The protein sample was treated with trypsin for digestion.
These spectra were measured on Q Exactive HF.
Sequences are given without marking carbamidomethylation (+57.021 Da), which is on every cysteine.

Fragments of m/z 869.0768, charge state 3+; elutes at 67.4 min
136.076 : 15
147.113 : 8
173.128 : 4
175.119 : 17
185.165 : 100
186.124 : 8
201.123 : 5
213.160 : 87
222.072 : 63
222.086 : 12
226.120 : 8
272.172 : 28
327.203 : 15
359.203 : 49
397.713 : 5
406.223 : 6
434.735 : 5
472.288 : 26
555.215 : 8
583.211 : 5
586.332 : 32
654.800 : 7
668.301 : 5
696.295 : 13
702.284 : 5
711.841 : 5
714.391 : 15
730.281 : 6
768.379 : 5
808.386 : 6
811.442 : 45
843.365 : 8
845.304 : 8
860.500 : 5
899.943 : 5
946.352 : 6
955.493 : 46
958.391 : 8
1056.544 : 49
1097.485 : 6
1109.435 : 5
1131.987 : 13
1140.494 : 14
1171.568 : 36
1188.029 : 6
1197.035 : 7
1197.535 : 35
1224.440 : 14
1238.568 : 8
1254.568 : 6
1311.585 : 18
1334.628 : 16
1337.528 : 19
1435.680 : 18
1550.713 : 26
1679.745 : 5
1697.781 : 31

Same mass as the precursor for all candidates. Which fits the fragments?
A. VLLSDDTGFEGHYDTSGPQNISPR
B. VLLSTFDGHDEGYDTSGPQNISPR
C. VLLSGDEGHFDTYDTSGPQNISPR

C
Looking at matched b and y ions, we get 16 for A, 16 for B and 19 for C.

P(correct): 99%
What each peak is: 136.08 is immonium Y, 173.13 is internal LS-CO, 175.12 is y(1), 185.17 is a(2), 201.12 is internal LS, 213.16 is b(2), 226.12 is internal PQ, 272.17 is y(2), 359.20 is y(3), 397.71 is y(7)-NH3++, 406.22 is y(7)++, 434.74 is y(8)++, 472.29 is y(4), 586.33 is y(5), 714.39 is y(6), 811.44 is y(7), 955.49 is y(9), 1056.54 is y(10), 1131.99 is y(21)-NH3++, 1140.49 is y(21)++, 1171.57 is y(11), 1188.03 is y(22)-H2O++, 1197.04 is y(22)++, 1334.63 is y(12), 1435.68 is y(13), 1550.71 is y(14), 1697.78 is y(15)